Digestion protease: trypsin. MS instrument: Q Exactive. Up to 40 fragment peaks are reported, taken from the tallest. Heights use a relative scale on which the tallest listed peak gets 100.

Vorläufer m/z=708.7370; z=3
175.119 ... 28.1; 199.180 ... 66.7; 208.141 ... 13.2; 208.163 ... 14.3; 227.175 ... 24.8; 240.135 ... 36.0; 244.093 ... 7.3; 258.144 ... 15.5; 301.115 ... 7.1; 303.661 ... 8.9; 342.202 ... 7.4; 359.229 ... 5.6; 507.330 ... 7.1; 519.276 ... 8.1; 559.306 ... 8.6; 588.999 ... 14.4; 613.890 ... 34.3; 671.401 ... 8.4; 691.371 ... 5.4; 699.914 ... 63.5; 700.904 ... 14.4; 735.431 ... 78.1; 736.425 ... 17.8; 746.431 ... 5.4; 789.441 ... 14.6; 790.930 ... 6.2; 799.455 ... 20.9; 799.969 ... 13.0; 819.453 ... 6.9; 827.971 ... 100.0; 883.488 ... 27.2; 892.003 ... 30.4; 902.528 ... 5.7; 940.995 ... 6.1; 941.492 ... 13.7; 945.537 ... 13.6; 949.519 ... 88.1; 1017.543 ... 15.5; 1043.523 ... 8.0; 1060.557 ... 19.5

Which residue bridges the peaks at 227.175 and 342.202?
With a residue mass of 115.027, aspartate (D) matches the gap of 115.027.

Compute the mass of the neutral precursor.
It comes to 2123.189 Da, via (m/z − 1.00728) × 3.

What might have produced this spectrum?
LLDQGQAGDNVGILLRGTKR, 0.99

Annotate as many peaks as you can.
| m/z | ion |
|---|---|
| 827.971 | y16^2+ |
| 949.519 | y18^2+ |
| 735.431 | y14^2+ |
| 199.180 | a2 |
| 699.914 | y13^2+ |
| 613.890 | y11^2+ |
| 892.003 | y17^2+ |
| 175.119 | y1 |
| 883.488 | y17-NH3^2+ |
| 227.175 | b2 |
| 799.455 | y15^2+ |
| 941.492 | y18-NH3^2+ 13C |
| 671.401 | y12^2+ |
| 342.202 | b3 |
| 244.093 | internal DQ |
| 507.330 | y9^2+ |
| 301.115 | internal DQG |
| 819.453 | y16-NH3^2+ |
| 940.995 | y18-NH3^2+ |